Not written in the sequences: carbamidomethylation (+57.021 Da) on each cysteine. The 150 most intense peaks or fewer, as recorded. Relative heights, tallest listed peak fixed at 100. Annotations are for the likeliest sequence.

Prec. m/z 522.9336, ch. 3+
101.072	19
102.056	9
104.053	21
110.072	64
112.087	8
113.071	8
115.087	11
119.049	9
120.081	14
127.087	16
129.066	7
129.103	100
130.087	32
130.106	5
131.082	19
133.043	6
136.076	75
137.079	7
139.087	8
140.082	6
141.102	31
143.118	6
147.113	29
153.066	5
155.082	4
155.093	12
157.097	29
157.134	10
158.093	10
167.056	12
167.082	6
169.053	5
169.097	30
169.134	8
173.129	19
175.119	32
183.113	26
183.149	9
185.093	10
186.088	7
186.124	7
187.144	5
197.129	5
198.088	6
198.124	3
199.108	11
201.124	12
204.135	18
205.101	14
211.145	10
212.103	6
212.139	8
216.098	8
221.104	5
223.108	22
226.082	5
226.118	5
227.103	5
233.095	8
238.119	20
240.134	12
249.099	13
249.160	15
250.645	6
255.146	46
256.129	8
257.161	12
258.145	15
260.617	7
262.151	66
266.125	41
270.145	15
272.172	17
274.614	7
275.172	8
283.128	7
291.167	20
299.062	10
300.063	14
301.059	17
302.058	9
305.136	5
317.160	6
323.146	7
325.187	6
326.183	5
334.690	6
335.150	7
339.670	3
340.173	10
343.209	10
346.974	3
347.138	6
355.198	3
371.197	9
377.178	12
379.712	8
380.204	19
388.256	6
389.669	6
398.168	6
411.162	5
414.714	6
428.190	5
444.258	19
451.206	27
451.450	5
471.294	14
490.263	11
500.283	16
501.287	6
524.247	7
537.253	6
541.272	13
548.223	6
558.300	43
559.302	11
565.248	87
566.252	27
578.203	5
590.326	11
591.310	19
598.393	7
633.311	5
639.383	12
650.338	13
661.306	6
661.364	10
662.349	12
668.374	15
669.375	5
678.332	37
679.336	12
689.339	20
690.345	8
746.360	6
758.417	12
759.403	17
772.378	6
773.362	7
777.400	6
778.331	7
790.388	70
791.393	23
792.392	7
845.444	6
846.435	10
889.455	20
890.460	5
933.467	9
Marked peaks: 175.119 = y1 +R, 272.172 = y2 +P, 343.209 = y3 +A, 444.258 = y4 +T, 558.300 = y5 +N, 689.339 = y6 +M, 790.388 = y7 +T, 889.455 = y8 +V, 266.125 = b2 +HQ, 323.146 = b3 +G, 451.206 = b4 +Q, 565.248 = b5 +N, 283.128 = b5^2+, 678.332 = b6 +L, 339.670 = b6^2+, 777.400 = b7 +V, 158.093 = y1-NH3, 255.146 = y2-NH3, 326.183 = y3-NH3, 541.272 = y5-NH3, 772.378 = y7-H2O, 773.362 = y7-NH3, 249.099 = b2-NH3, 305.136 = b3-H2O, 548.223 = b5-NH3, 274.614 = b5-NH3^2+, 661.306 = b6-NH3, 537.253 = a5, 650.338 = a6, 270.145 = TAP internal, 347.138 = TMN internal, 428.190 = QGQN internal, 101.072 = Imm-Q, 104.053 = Imm-M, 110.072 = Imm-H, 112.087 = Imm-R-NH3, 559.302 = y5 iso1, 566.252 = b5 iso1, 679.336 = b6 iso1, 690.345 = y6 iso1, 791.393 = y7 iso1, 792.392 = y7 iso2, 890.460 = y8 iso1
Candidate: HQGQNLVTMNTAPR, 99%
Chemical formula: C64H107N23O21S | Calculated monoisotopic mass: 1565.7733 Da | Precursor error: +3.6 ppm | Bonds covered: 12 of 13 | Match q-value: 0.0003 | Protein match: Amine oxidase (G6PC1, F7DLT3) | Residues: 202-215 | Protein's organism: Equus caballus | Order not fixed by the main ion series: H1-Q2

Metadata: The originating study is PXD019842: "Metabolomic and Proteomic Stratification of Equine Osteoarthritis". This one is from Equus caballus. Experimental condition: material: synovial fluid; extract: native (no depletion). The enzyme used for digestion was trypsin. Mass spectrometer used: Q Exactive.